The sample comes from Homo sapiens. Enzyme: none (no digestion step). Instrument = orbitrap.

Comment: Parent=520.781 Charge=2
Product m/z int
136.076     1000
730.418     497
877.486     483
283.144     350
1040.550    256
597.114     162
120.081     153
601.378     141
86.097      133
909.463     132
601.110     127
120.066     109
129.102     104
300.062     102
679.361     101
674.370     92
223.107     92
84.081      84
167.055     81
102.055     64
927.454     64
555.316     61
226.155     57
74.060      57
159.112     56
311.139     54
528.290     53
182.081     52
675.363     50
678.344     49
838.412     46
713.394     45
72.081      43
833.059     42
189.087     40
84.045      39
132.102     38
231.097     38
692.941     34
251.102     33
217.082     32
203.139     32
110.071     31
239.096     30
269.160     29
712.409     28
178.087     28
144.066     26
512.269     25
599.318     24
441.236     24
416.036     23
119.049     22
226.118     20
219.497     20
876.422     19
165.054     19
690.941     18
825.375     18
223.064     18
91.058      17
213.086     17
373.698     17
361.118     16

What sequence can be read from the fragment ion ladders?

A neutral mass of 1039.547 Da follows from the precursor at m/z 520.781 with charge 2+.

y series, reading in from the C-terminus, initial value water plus a proton (19.018):
y1 132.102: +113.084 = L/I
y2 203.139: +71.037 = A
y? 601.378: +398.239 = an unresolved gap
y? 730.418: +129.040 = E
y? 877.486: +147.068 = F
Last y -> MH+ (whole peptide): 163.07 = Y

b series, N-terminal residue first, counted from a proton (1.007):
b2 311.139: +310.132 = tentatively F + Y, order unknown
b? 838.412: +527.273 = an unresolved gap
b? 909.463: +71.051 = A
Beyond the last b ion, up to the whole peptide (MH+, less water): 113.08 = L/I

Sequence with mass gaps: YFE(398.239 Da)AL. Leu and Ile weigh the same, so both are written L.

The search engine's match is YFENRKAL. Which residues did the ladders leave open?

- NRK: calculated 398.239, observed 398.239
Total: 1039.545 Da calculated, 1039.547 Da from the precursor.

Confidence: near certain, 99%
Peak assignments:
132.102: y1
203.139: y2
601.378: y5
730.418: y6
877.486: y7
311.139: b2
838.412: b6
909.463: b7
712.409: y6-H2O
713.394: y6-NH3
283.144: a2
512.269: prec-NH3^2
1040.550: prec
528.290: int(ENRK)
84.045: immonium E-H2O
84.081: immonium K-NH3
86.097: immonium L/I
102.055: immonium E
120.081: immonium F
136.076: immonium Y